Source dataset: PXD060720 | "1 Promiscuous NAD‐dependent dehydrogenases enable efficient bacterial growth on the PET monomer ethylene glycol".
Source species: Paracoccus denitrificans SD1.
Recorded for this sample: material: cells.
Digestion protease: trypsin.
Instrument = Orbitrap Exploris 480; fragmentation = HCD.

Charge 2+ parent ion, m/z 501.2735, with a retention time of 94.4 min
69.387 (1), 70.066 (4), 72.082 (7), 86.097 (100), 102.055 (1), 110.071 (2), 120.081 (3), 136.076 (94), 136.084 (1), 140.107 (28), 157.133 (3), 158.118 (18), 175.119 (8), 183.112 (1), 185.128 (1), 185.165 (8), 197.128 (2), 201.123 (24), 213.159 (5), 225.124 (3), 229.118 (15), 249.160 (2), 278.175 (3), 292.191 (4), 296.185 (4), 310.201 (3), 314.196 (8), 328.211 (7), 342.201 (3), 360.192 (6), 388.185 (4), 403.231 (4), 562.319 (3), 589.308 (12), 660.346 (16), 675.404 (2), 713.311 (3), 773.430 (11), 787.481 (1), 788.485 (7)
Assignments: 175.119 y1; 403.231 y3; 589.308 y4; 660.346 y5; 773.430 y6; 229.118 b2; 342.201 b3; 201.123 a2; 157.133 LA-CO internal; 185.128 LA internal; 86.097 imm. L/I
Suggested sequence: DLLAWLDR
Reliability: 0.99
Modifications: none | Theoretical neutral mass: 1000.5342 Da | Precursor error: -1.7 ppm | Matched intensity: 45% | Bond coverage: 5 of 7 | Protein: YjbQ family protein (Pden_4069, A1B9E1) | Precursor neutral mass: 1000.532 Da